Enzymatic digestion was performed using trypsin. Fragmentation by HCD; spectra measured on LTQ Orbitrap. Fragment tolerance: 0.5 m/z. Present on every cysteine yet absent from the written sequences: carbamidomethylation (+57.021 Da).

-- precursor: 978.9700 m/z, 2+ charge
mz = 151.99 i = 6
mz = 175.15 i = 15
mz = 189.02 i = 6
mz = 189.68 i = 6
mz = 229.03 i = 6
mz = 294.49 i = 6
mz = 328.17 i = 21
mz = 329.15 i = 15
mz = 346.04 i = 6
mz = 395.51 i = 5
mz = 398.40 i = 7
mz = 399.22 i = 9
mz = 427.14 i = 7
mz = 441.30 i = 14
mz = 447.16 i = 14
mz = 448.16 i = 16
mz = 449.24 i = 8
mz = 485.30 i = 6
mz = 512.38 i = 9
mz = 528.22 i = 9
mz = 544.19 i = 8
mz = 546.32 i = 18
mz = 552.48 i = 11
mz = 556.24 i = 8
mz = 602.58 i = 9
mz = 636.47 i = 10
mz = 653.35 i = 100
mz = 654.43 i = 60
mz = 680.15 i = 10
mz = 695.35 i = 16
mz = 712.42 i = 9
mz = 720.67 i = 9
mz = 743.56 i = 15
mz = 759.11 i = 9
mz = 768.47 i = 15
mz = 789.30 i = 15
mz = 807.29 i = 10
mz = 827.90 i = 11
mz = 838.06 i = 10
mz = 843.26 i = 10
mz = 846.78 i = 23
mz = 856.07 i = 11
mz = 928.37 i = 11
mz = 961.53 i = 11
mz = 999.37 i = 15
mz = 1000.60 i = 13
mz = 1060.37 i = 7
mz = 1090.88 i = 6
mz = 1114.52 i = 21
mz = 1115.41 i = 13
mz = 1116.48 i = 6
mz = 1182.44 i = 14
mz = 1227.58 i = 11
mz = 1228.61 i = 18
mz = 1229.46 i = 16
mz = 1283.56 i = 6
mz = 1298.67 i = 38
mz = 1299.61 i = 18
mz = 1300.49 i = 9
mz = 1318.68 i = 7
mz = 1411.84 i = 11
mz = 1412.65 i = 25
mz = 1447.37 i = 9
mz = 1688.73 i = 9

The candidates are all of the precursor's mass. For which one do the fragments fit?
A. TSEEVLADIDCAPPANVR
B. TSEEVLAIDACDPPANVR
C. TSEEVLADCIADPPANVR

Option: B; peptide: TSEEVLAIDACDPPANVR. b and y ion matches: 11 for A, 14 for B and 11 for C.

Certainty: 99%
Assigned peaks:
y1	175.15
y5	556.24
y6	653.35
y7	768.47
y8	928.37
y9	999.37
y10	1114.52
y11	1227.58
y12	1298.67
y13	1411.84
b2	189.02
b4	447.16
b5	546.32
y4-H2O	441.30
y6-NH3	636.47
b5-H2O	528.22
b7-H2O	712.42
y10 iso1	1115.41
y12 iso1	1299.61